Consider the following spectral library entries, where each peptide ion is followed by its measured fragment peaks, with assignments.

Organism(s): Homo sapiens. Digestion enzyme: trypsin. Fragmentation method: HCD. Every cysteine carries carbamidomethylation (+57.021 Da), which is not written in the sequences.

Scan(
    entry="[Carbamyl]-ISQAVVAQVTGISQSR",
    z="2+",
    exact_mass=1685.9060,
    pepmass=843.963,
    peaks=[(120.08, 8), (129.10, 17, "a1"), (136.08, 3), (147.11, 3), (157.10, 19, "b1"), (159.09, 6), (175.12, 6, "y1"), (183.15, 9), (211.14, 6), (212.10, 3), (216.10, 8, "SQ internal"), (226.12, 7, "b2-H2O"), (230.11, 3), (242.15, 3), (262.15, 8, "y2"), (285.16, 6), (287.13, 15, "SQA internal"), (299.17, 6, "QAV internal"), (354.18, 8, "b3-H2O"), (372.19, 27, "b3"), (386.20, 11, "SQAV internal"), (390.21, 7, "y3"), (391.20, 3), (400.22, 3, "AQVT internal"), (414.27, 3), (443.22, 100, "b4"), (460.22, 7, "y4-NH3"), (477.24, 54, "y4"), (485.27, 6), (499.29, 3), (542.29, 58, "b5"), (551.35, 10), (556.31, 9), (590.33, 7, "y5"), (593.34, 3), (593.84, 5), (641.36, 29, "b6"), (647.35, 37, "y6"), (700.85, 7), (712.40, 14, "b7"), (748.39, 44, "y7"), (805.43, 12), (805.77, 14), (806.10, 3), (807.38, 3), (847.46, 25, "y8"), (849.46, 3), (932.47, 3), (939.52, 14, "b9"), (954.46, 3), (974.92, 3), (975.53, 36, "y9"), (977.51, 6), (1031.96, 8), (1046.56, 70, "y10"), (1067.54, 3), (1138.59, 3), (1145.63, 71, "y11"), (1159.12, 6), (1185.67, 3), (1186.65, 3), (1244.70, 30, "y12"), (1315.73, 12, "y13"), (1400.68, 12)]
)
Assignment confidence: 99%